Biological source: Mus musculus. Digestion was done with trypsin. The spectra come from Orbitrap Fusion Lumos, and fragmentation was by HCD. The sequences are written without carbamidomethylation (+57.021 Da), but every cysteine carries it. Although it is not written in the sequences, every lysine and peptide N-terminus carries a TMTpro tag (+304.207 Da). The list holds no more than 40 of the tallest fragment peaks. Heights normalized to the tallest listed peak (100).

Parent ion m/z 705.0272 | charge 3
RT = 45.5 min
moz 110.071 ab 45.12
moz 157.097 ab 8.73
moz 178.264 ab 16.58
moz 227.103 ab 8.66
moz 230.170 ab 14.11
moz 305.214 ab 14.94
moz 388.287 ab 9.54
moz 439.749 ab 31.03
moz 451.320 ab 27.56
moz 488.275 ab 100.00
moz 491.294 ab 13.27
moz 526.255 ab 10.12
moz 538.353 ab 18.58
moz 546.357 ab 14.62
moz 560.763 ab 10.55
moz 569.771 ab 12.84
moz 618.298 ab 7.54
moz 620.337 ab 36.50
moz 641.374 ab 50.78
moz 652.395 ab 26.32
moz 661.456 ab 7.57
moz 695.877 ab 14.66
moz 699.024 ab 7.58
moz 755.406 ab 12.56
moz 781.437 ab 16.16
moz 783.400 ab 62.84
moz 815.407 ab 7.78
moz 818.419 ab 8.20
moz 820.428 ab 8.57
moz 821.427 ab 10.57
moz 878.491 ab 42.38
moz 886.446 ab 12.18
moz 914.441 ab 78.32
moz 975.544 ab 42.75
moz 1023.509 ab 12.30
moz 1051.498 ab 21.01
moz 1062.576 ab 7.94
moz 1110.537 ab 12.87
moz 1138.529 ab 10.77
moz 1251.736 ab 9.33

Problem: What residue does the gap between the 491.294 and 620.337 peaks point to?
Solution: Peak-to-peak difference 129.043; matches glutamate (E), residue mass 129.043.

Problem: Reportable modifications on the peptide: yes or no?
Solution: The answer is no.

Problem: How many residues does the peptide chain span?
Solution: Number of residues: 12.

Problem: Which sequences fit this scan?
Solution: WEYMHSPPENSK
Conf.: high

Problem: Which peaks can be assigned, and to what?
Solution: 110.071 H immonium; 227.103 PE internal; 305.214 intact tag; 439.749 y5++; 451.320 y1+; 488.275 y6++; 491.294 b1+; 526.255 b5++; 538.353 y2+; 560.763 b6-H2O++; 569.771 b6++; 618.298 b7++; 620.337 b2+; 652.395 y3+; 699.024 precursor-H2O+++; 755.406 a3+; 781.437 y4+; 783.400 b3+; 878.491 y5+; 886.446 a4+; 914.441 b4+; 975.544 y6+; 1023.509 a5+; 1051.498 b5+; 1062.576 y7+; 1110.537 a6+; 1138.529 b6+

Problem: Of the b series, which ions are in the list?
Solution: b1, b2, b3, b4, b5, b6 and b7.